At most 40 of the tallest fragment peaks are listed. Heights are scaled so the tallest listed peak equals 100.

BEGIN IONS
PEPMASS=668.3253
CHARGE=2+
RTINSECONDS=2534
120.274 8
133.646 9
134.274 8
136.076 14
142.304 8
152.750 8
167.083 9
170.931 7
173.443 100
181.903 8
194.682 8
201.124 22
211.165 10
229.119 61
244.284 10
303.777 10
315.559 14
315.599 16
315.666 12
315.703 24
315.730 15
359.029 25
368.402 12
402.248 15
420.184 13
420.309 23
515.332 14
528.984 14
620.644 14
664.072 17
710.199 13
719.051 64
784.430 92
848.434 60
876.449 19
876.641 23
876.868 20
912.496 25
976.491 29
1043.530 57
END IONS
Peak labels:
- y3 +NRI, 402.248
- y4 +I, 515.332
- y7 +GEM(+15.99), 848.434
- y8 +Q, 976.491
- b2 +VE, 229.119
- y7-CH4SO, 784.430
- y8-CH4SO, 912.496
- y9-CH4SO, 1043.530
- a2, 201.124
Best hit: VEMQGEM(+15.99)INRI [very high, 99%]
Modified residues: oxidation on M7
Formula: C54H94N16O19S2
Precursor error: +2.8 ppm
Intensity explained: 40%
Cleavages seen: 5 of 10
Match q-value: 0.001
From protein: Syntaxin-4 (STX4, Q12846)
Order not shown by the fragments: V1-E2, G5-M7, N9-I11

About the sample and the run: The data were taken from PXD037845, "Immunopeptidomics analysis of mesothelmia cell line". Taxonomy: Homo sapiens. The workflow contained no protease digestion step. Instrument = Orbitrap Fusion.